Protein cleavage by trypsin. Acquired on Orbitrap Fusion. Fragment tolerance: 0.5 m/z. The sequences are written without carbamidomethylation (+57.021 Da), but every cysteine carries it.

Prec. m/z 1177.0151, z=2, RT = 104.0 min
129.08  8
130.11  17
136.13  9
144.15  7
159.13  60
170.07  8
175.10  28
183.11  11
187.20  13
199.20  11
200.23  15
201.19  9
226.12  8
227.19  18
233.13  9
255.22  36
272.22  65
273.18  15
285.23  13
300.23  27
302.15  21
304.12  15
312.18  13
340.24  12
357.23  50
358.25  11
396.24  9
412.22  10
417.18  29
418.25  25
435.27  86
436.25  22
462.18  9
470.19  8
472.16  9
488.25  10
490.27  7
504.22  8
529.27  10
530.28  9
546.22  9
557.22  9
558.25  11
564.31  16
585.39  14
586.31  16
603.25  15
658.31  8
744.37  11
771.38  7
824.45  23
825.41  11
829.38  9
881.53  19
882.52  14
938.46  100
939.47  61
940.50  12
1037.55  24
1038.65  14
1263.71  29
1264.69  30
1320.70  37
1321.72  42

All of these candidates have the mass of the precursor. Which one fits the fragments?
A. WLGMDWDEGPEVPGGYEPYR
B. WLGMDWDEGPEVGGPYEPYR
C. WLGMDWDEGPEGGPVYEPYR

The answer is B. Count of matched b and y ions: 11 for A, 13 for B and 10 for C.

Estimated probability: 0.98
Peak labels: 136.13: imm Y | 175.10: y1 | 272.22: a2 | 300.23: b2 | 357.23: b3 | 358.25: b3 13C | 417.18: y3-H2O | 435.27: y3 | 436.25: y3 13C | 470.19: b4-H2O | 488.25: b4 | 564.31: y4 | 585.39: b5-H2O | 603.25: b5 | 771.38: b6-H2O | 824.45: y6 | 825.41: y6 13C | 881.53: y7 | 882.52: y7 13C | 938.46: y8 | 939.47: y8 13C | 1037.55: y9 | 1038.65: y9 13C | 1263.71: y11 | 1320.70: y12